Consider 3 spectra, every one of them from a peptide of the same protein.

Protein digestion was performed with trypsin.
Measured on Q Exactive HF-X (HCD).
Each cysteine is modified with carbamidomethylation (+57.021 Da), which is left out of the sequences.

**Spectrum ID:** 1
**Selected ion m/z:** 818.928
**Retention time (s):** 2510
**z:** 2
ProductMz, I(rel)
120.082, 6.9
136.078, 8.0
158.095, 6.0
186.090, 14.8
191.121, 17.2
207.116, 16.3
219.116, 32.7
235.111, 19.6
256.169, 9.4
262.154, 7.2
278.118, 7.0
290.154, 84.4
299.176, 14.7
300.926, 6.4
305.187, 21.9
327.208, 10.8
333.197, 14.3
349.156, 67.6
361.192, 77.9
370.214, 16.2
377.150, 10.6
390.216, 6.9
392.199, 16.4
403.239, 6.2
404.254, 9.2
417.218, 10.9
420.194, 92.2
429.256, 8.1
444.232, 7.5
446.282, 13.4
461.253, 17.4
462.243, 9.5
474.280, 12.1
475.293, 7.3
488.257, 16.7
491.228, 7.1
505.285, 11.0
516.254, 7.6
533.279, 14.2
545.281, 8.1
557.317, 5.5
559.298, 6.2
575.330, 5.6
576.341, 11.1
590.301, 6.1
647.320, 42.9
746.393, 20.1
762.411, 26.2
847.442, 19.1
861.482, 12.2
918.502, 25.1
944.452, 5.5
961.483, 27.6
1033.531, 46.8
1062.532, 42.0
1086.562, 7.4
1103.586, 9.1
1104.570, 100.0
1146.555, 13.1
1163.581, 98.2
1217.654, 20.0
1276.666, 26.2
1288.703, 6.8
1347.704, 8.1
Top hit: AFAAITTNTVGEAQSR (99%)
Annotation: 120.082 is imm. F | 158.095 is y1-NH3 | 191.121 is a2 | 219.116 is b2 | 256.169 is int AAI | 262.154 is y2 | 290.154 is b3 | 333.197 is a4 | 361.192 is b4 | 390.216 is y3 | 403.239 is int FAAI | 444.232 is y4-NH3 | 446.282 is a5 | 461.253 is y4 | 474.280 is b5 | 557.317 is b6-H2O | 575.330 is b6 | 590.301 is y5 | 647.320 is y6 | 746.393 is y7 | 847.442 is y8 | 944.452 is y9-NH3 | 961.483 is y9 | 1062.532 is y10 | 1146.555 is y11-NH3 | 1163.581 is y11 | 1276.666 is y12 | 1347.704 is y13
Likely interfering peptide: AYNAIANGVGETAVSAK, 2+, precursor 818.43. Ions: 235.111 is b2 | 305.187 is y3 | 349.156 is b3 | 404.254 is y4 | 420.194 is b4 | 475.293 is y5 | 533.279 is b5 | 576.341 is y6 | 762.411 is y8 | 861.482 is y9 | 918.502 is y10 | 1103.586 is y12

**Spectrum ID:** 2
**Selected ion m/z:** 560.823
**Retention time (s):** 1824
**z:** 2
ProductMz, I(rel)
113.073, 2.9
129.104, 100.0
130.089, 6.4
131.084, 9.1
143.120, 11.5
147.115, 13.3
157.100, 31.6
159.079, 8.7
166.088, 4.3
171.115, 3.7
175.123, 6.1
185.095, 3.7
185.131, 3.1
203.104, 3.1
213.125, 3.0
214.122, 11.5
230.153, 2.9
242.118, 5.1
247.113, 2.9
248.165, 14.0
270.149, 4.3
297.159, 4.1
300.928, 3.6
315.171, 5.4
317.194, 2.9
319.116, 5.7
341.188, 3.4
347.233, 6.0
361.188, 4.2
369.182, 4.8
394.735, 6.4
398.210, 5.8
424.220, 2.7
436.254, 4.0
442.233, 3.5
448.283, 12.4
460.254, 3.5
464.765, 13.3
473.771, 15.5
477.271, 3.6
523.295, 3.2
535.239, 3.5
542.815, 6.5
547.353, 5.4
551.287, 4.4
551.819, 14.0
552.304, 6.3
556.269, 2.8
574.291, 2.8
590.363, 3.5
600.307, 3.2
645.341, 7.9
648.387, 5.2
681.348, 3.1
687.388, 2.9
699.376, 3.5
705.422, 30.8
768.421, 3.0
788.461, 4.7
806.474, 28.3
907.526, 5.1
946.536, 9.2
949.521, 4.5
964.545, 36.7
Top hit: GVGTTGTVTVTK (99%)
Annotation: 129.104 is a2 | 130.089 is y1-NH3 | 131.084 is int GT-CO | 147.115 is y1 | 157.100 is b2 | 159.079 is int GT | 185.095 is int TT-H2O | 203.104 is int TT | 214.122 is b3 | 230.153 is y2-H2O | 248.165 is y2 | 297.159 is b4-H2O | 315.171 is b4 | 347.233 is y3 | 394.735 is y8-H2O²⁺ | 398.210 is b5-H2O | 448.283 is y4 | 473.771 is y10-H2O²⁺ | 547.353 is y5 | 551.819 is precursor-H2O²⁺ | 552.304 is precursor-NH3²⁺ | 574.291 is b7 | 705.422 is y7 | 788.461 is y8-H2O | 806.474 is y8 | 907.526 is y9 | 946.536 is y10-H2O | 964.545 is y10

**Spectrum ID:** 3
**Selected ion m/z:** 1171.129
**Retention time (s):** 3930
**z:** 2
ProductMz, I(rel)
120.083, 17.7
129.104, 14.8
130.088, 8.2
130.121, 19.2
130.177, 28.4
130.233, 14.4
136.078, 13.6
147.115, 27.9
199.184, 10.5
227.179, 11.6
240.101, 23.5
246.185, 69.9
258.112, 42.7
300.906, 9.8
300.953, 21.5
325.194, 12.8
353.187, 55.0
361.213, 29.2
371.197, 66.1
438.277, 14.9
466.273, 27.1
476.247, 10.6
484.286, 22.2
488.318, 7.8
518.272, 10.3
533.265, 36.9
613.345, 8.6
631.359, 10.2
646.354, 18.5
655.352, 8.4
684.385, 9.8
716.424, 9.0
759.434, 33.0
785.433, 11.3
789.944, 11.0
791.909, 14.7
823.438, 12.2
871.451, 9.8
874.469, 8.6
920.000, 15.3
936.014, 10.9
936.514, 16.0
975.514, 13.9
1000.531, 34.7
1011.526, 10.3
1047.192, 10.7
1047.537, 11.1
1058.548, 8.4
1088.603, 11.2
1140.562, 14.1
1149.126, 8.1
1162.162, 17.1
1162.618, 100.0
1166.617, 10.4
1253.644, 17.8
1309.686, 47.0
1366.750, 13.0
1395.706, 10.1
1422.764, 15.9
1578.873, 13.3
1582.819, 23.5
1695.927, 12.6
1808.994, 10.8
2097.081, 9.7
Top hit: LIDEGRTPEEILTDILGDDVK (99%)
Annotation: 129.104 is y1-H2O | 130.088 is y1-NH3 | 147.115 is y1 | 199.184 is a2 | 227.179 is b2 | 246.185 is y2 | 361.213 is y3 | 476.247 is y4 | 533.265 is y5 | 646.354 is y6 | 684.385 is b6 | 759.434 is y7 | 785.433 is b7 | 791.909 is b14²⁺ | 874.469 is y8 | 936.014 is y17²⁺ | 936.514 is y17²⁺+i | 975.514 is y9 | 1000.531 is y18²⁺ | 1011.526 is b9 | 1088.603 is y10 | 1140.562 is b10 | 1162.618 is precursor-NH3²⁺ | 1253.644 is b11 | 1366.750 is b12 | 1582.819 is b14 | 1695.927 is b15 | 1808.994 is b16 | 2097.081 is y19-H2O

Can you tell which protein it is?
33 kDa chaperonin (hslO, A0A1D2KFB8, Brochothrix thermosphacta).

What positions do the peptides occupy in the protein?
AFAAITTNTVGEAQSR (17-32), GVGTTGTVTVTK (111-122), LIDEGRTPEEILTDILGDDVK (206-226).

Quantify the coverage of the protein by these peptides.
Out of 294 residues, 49; that is 17%.